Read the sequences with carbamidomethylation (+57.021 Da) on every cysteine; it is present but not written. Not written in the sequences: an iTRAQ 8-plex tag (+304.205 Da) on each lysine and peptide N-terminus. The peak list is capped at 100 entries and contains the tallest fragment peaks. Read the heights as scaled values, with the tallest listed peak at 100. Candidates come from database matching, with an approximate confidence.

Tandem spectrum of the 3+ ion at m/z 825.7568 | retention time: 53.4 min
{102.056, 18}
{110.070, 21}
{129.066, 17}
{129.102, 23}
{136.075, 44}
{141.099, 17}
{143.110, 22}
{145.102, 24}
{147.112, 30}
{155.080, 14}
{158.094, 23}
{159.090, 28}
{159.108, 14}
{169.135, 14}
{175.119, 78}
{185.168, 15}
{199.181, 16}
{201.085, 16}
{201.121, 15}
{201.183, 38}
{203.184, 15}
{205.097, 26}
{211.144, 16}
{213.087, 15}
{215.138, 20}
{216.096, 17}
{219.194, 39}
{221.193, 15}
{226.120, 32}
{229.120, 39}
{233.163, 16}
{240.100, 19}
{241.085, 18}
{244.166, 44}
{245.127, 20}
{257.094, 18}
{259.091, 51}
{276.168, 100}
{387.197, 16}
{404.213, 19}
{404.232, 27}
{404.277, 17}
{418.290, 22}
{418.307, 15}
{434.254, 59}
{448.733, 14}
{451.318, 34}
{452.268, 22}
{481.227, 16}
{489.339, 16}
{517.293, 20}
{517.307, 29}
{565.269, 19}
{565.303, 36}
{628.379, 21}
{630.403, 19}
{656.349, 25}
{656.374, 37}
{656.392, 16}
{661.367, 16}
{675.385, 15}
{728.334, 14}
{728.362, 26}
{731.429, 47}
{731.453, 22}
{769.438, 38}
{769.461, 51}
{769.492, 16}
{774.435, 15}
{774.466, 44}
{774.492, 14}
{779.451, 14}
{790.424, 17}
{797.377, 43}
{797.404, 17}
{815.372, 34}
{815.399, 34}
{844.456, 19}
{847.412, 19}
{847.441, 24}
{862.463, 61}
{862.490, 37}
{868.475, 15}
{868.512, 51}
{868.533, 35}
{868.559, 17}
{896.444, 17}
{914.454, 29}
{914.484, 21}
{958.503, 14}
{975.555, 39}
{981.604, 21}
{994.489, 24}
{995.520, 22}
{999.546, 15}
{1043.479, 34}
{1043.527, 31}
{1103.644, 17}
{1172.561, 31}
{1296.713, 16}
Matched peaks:
102.056 → immonium E
136.075 → immonium Y
158.094 → y1-NH3
175.119 → y1
387.197 → y4-NH3
404.232 → y4
434.254 → b1
517.307 → y5
565.303 → b2
630.403 → y6
728.362 → b3
731.429 → y7
797.377 → b4-H2O
815.399 → b4
844.456 → y8-H2O
862.490 → y8
896.444 → b5-H2O
914.454 → b5
975.555 → y9
1043.527 → b6
1103.644 → y10
1172.561 → b7
Candidates, best first:
#1 EMYSVEEAEQLMTLISAAR	high, 90%
Chemical formula: C99[13C]7H175N26[15N]O36S2 | Species: Felis catus | Neutral mass: 2474.249 Da | Residues whose order the peaks leave open: A8-E9, S16-A18

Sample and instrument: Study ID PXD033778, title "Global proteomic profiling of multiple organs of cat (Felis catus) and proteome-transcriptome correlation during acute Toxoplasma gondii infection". Material from Felis catus was analysed. Conditions of this sample: time: 7 days post-infection. Digest: trypsin. Instrument of acquisition: TripleTOF 5600.